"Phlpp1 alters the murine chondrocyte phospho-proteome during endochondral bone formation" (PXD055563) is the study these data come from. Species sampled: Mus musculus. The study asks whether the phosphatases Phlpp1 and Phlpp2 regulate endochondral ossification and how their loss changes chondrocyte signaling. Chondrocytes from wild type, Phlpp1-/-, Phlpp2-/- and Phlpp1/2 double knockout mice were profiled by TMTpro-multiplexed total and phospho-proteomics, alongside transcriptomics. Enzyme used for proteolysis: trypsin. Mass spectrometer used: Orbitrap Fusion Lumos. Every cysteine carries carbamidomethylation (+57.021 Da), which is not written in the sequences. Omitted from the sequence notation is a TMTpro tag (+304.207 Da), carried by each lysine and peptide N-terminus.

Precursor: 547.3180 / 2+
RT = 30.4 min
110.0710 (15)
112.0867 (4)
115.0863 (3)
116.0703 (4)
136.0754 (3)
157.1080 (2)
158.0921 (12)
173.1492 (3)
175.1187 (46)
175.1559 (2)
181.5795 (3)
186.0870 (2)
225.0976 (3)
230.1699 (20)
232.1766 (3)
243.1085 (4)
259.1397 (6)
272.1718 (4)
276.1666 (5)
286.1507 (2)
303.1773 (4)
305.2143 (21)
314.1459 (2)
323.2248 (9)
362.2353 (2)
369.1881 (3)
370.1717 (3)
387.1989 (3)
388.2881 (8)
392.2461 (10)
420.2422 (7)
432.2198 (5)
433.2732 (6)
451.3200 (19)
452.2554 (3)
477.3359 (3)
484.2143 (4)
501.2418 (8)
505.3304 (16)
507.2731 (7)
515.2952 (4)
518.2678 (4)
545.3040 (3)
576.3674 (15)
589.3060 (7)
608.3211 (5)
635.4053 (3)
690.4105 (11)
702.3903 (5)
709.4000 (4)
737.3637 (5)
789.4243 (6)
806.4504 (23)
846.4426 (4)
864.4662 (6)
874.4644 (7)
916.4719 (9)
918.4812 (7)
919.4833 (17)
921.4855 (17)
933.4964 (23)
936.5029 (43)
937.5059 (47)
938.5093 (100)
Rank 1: SLANQTR (0.99)
Chemical formula: C39[13C]7H81N13[15N]2O15
Calculated mass: 1092.6212 Da
Explained intensity: 28%
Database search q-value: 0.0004
From protein: Palmitoyltransferase ZDHHC5 (Zdhhc5, Q8VDZ4)
Location: 458-464
Species: Mus musculus
Annotation:
110.0710 (15) ?
112.0867 (4) Imm-R-NH3
115.0863 (3) ?
116.0703 (4) ?
136.0754 (3) ?
157.1080 (2) y1-H2O+
158.0921 (12) y1-NH3+
173.1492 (3) ?
175.1187 (46) y1+
175.1559 (2) ?
181.5795 (3) ?
186.0870 (2) ?
225.0976 (3) ?
230.1699 (20) ?
232.1766 (3) ?
243.1085 (4) ?
259.1397 (6) y2-NH3+
272.1718 (4) ?
276.1666 (5) y2+
286.1507 (2) y5-H2O++
303.1773 (4) ?
305.2143 (21) whole tag
314.1459 (2) int. ANQ
323.2248 (9) ?
362.2353 (2) ?
369.1881 (3) ?
370.1717 (3) ?
387.1989 (3) y3-NH3+
388.2881 (8) ?
392.2461 (10) b1+
420.2422 (7) ?
432.2198 (5) ?
433.2732 (6) ?
451.3200 (19) ?
452.2554 (3) ?
477.3359 (3) a2+
484.2143 (4) ?
501.2418 (8) y4-NH3+
505.3304 (16) b2+
507.2731 (7) ?
515.2952 (4) ?
518.2678 (4) y4+
545.3040 (3) ?
576.3674 (15) b3+
589.3060 (7) y5+
608.3211 (5) ?
635.4053 (3) ?
690.4105 (11) b4+
702.3903 (5) y6+
709.4000 (4) ?
737.3637 (5) ?
789.4243 (6) ?
806.4504 (23) ?
846.4426 (4) ?
864.4662 (6) ?
874.4644 (7) ?
916.4719 (9) ?
918.4812 (7) ?
919.4833 (17) ?
921.4855 (17) ?
933.4964 (23) ?
936.5029 (43) ?
937.5059 (47) ?
938.5093 (100) ?